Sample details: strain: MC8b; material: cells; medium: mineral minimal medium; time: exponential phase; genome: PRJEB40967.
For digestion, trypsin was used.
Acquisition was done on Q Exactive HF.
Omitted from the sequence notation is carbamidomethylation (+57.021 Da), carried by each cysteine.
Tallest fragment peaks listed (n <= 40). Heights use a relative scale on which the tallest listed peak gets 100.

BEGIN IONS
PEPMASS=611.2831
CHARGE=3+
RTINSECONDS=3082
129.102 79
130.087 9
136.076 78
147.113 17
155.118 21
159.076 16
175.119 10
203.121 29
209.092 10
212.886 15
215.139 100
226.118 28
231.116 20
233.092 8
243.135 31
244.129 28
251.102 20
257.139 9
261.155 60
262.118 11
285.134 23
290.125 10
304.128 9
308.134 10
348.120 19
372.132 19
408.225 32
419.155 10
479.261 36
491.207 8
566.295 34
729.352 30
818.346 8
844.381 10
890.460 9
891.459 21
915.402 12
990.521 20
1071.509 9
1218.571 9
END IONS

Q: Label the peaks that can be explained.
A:
147.113  y1
261.155  y2
408.225  y3
479.261  y4
566.295  y5
729.352  y6
844.381  y7
1071.509  y10
1218.571  y11
243.135  b2
818.346  b7
129.102  y1-18
130.087  y1-17
244.129  y2-17
215.139  a2
159.076  int SA
233.092  int YS-18
251.102  int YS
257.139  int HF-28
262.118  int FN
285.134  int HF
372.132  int SM(ox)H
136.076  imm Y

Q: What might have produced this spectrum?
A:
1. LESM(ox)HFGVADYSAFNK, 99%

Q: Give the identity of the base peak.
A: The ion a2 accounts for m/z 215.139: the first 2 residues (LE), charge 1+, minus CO.

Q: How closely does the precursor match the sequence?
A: Since the calculated m/z is 611.2822, the error works out to +1.5 ppm.